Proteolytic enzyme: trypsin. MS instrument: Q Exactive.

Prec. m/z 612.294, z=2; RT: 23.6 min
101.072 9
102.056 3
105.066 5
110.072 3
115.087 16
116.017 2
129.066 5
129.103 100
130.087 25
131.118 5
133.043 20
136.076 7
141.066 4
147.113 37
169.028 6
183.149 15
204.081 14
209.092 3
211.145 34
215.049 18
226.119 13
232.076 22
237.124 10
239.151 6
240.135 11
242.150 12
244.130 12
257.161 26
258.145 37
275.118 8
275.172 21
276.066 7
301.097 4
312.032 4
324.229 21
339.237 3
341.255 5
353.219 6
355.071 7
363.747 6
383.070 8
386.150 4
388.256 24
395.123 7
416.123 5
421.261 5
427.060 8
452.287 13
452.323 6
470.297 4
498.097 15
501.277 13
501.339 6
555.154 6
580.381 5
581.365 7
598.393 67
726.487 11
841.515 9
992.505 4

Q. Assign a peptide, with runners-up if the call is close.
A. AC[+57.0215]C[+47.9847]DKPLLQK
Probability correct: 90%
Alternatives: none

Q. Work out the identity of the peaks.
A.
mz,ion
101.072,Q immonium
129.103,y1-H2O
130.087,y1-NH3
133.043,C(cam) immonium
147.113,y1
183.149,internal-PL-CO
204.081,a2
211.145,internal-PL
232.076,b2
242.150,internal-LQ
244.130,internal-DK
257.161,y2-H2O
258.145,y2-NH3
275.172,y2
312.032,internal-C[+57.0215]C[+47.9847]
324.229,internal-PLL
339.237,internal-KPL
355.071,a3
363.747,y6²⁺
383.070,b3
388.256,y3
395.123,internal-C[+47.9847]DK
421.261,y7²⁺
427.060,internal-C[+57.0215]C[+47.9847]D
452.287,internal-PLLQ
452.323,internal-KPLL
498.097,b4
501.339,y4
555.154,internal-C[+57.0215]C[+47.9847]DK
581.365,y5-NH3
598.393,y5
726.487,y6
841.515,y7
992.505,y8

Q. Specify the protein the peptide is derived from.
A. Albumin (ALB, P35747), residues 300 to 309.

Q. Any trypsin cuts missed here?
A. No, none.

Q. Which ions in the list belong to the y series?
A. y1, y2, y3, y4, y5, y6, y7 and y8.

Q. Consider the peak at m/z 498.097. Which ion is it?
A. Assignment for m/z 498.097: b4, i.e. the first 4 residues (ACCD), charge 1+.